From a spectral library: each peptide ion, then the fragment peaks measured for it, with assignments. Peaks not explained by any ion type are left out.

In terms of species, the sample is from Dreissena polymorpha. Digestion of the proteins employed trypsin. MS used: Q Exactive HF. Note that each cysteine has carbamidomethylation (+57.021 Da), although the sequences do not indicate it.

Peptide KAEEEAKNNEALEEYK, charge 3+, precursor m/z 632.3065
136.076 <58> = immonium Y
147.113 <50> = y(1)
173.092 <7> = int(AE-CO)
183.112 <10> = b(2)-NH3
200.140 <22> = b(2)
201.087 <21> = int(AE)
241.081 <23> = int(EE-H2O)
243.134 <19> = int(LE)
259.093 <24> = int(EE)
292.166 <7> = y(2)-H2O
310.175 <100> = y(2)
315.130 <8> = int(NEA)
330.129 <10> = int(AEE)
372.177 <7> = int(LEE)
421.207 <22> = y(3)-H2O
439.219 <22> = y(3)
458.221 <8> = b(4)
550.250 <7> = y(4)-H2O
568.258 <31> = y(4)
572.266 <8> = b(10) 2+
587.266 <9> = b(5)
658.303 <42> = b(6)
681.347 <35> = y(5)
752.383 <62> = y(6)
786.400 <7> = b(7)
881.427 <18> = y(7)
883.909 <9> = y(15) 2+
995.461 <22> = y(8)
1109.508 <28> = y(9)
Probability correct: 0.99

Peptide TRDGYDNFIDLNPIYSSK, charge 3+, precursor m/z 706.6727
147.112 <12> = y(1)
183.150 <25> = int(PI-CO)
201.123 <24> = int(ID-CO)
211.144 <20> = int(PI)
228.133 <8> = int(LN)
229.118 <13> = int(ID)
234.144 <11> = y(2)
321.176 <23> = y(3)
325.188 <14> = int(LNP)
343.159 <10> = int(DLN)
347.691 <14> = y(6) 2+
374.206 <11> = int(PIY)
440.216 <14> = int(DLNP)
484.241 <42> = y(4)
593.264 <11> = b(5)
694.377 <88> = y(6)
708.293 <51> = b(6)
805.315 <9> = b(7)-NH3
808.422 <27> = y(7)
822.337 <100> = b(7)
921.503 <16> = y(8)
941.411 <55> = a(8)
952.382 <9> = b(8)-NH3
969.405 <74> = b(8)
1036.528 <50> = y(9)
1082.486 <13> = b(9)
1149.616 <12> = y(10)
1197.516 <45> = b(10)
Probability correct: 0.90

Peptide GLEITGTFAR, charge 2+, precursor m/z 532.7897
74.061 <6> = immonium T
84.045 <12> = immonium E-H2O
86.097 <100> = immonium L/I
102.055 <21> = immonium E
120.081 <49> = immonium F
143.118 <58> = a(2)
158.092 <4> = y(1)-NH3
171.113 <39> = b(2)
175.119 <21> = y(1)
197.128 <8> = int(IT-H2O)
215.138 <11> = int(IT)
300.155 <10> = b(3)
551.293 <23> = y(5)
652.339 <42> = y(6)
765.428 <16> = y(7)
Probability correct: 0.99

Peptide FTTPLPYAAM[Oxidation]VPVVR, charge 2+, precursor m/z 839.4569
120.081 <16> = immonium F
175.119 <7> = y(1)
183.149 <29> = int(PL-CO)
199.108 <7> = int(TP)
211.144 <17> = int(PL)
231.113 <31> = b(2)-H2O
233.128 <23> = int(PY-CO)
261.123 <14> = int(PY)
294.181 <16> = int(TPL-H2O)
312.191 <10> = int(TPL)
332.161 <28> = b(3)-H2O
403.199 <14> = int(PYAA)
470.307 <22> = y(4)
559.805 <52> = y(10) 2+
569.378 <7> = y(5)
716.410 <7> = y(6)
787.448 <18> = y(7)
794.490 <12> = y(8)-CH4SO
858.490 <29> = y(8)
1054.605 <100> = y(10)-CH4SO
1118.602 <89> = y(10)
1231.687 <7> = y(11)
1264.743 <25> = y(12)-CH4SO
1328.739 <22> = y(12)
Probability correct: 0.99